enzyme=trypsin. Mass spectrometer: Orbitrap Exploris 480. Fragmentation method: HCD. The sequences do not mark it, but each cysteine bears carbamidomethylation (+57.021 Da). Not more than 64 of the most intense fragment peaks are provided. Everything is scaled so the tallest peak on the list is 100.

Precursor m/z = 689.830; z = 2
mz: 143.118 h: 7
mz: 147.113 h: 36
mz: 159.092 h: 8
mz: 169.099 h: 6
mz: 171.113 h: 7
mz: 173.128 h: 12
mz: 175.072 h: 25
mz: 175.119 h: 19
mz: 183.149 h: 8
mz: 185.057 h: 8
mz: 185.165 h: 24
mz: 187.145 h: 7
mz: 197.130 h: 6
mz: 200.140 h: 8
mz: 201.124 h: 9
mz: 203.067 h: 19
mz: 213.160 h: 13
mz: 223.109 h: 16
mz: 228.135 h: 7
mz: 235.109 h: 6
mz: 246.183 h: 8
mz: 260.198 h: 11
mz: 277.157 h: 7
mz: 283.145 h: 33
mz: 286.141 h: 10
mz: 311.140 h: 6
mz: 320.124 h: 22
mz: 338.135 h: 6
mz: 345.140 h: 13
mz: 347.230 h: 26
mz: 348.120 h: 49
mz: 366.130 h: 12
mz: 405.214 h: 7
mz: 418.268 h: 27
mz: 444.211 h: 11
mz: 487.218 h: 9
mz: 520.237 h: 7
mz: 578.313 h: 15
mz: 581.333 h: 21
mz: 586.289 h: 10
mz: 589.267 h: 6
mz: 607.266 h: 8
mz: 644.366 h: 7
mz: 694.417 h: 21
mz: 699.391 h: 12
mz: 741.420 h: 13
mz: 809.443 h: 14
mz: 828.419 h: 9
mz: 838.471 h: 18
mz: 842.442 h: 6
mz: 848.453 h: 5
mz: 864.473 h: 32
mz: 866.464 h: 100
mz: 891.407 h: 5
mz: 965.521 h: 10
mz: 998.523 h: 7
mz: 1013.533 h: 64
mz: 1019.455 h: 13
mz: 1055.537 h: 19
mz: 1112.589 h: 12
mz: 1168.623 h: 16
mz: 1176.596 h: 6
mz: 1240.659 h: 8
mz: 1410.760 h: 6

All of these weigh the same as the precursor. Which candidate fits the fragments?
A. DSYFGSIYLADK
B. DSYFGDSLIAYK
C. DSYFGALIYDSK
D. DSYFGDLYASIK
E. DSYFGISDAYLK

It is D, DSYFGDLYASIK. Match counts for b and y ions: 7 for A, 8 for B, 7 for C, 12 for D and 8 for E.

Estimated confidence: 99%
Matched peaks: 147.113 (y1), 173.128 (int. SI-CO), 175.072 (a2), 185.057 (b2-H2O), 201.124 (int. SI), 203.067 (b2), 235.109 (int. YA), 260.198 (y2), 277.157 (int. LY), 283.145 (int. YF-CO), 286.141 (int. GDL), 311.140 (int. YF), 320.124 (int. FGD), 338.135 (a3), 347.230 (y3), 348.120 (b3-H2O), 366.130 (b3), 418.268 (y4), 581.333 (y5), 694.417 (y6), 809.443 (y7), 848.453 (y8-H2O), 866.464 (y8), 1013.533 (y9), 1176.596 (y10)